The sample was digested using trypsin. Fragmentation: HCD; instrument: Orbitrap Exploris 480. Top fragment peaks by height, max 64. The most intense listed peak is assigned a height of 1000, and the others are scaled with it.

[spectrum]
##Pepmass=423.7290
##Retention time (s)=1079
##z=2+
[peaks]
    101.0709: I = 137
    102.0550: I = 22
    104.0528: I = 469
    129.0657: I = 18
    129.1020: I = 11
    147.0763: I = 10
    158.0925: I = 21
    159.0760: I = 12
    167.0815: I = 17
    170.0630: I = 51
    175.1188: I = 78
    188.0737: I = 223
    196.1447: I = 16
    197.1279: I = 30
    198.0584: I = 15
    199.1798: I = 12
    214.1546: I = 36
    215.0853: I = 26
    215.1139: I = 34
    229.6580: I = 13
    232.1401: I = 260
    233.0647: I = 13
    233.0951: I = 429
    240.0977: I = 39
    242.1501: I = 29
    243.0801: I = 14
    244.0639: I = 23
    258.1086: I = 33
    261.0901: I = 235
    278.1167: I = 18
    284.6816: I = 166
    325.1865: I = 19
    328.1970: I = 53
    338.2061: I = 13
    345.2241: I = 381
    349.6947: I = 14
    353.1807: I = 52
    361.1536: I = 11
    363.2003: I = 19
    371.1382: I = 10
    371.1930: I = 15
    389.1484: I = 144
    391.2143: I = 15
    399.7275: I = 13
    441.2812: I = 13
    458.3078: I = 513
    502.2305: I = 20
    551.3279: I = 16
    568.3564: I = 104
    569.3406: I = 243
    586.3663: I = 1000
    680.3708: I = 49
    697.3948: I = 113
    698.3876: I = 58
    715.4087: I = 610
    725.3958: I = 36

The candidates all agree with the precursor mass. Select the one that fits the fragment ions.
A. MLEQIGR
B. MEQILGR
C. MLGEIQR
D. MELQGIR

It's B: MEQILGR.

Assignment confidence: confident, 99%
Fragment annotation: 175.1188 (y1+), 232.1401 (y2+), 345.2241 (y3+), 458.3078 (y4+), 229.6580 (y4++), 586.3663 (y5+), 715.4087 (y6+), 261.0901 (b2+), 389.1484 (b3+), 502.2305 (b4+), 158.0925 (y1-NH3+), 215.1139 (y2-NH3+), 328.1970 (y3-NH3+), 441.2812 (y4-NH3+), 569.3406 (y5-NH3+), 697.3948 (y6-H2O+), 698.3876 (y6-NH3+), 349.6947 (y6-NH3++), 243.0801 (b2-H2O+), 371.1382 (b3-H2O+), 233.0951 (a2+), 361.1536 (a3+), 214.1546 (int(QI-CO)), 240.0977 (int(EQ-H2O)), 242.1501 (int(QI)), 258.1086 (int(EQ)), 353.1807 (int(EQI-H2O)), 371.1930 (int(EQI)), 101.0709 (immonium Q), 102.0550 (immonium E), 104.0528 (immonium M)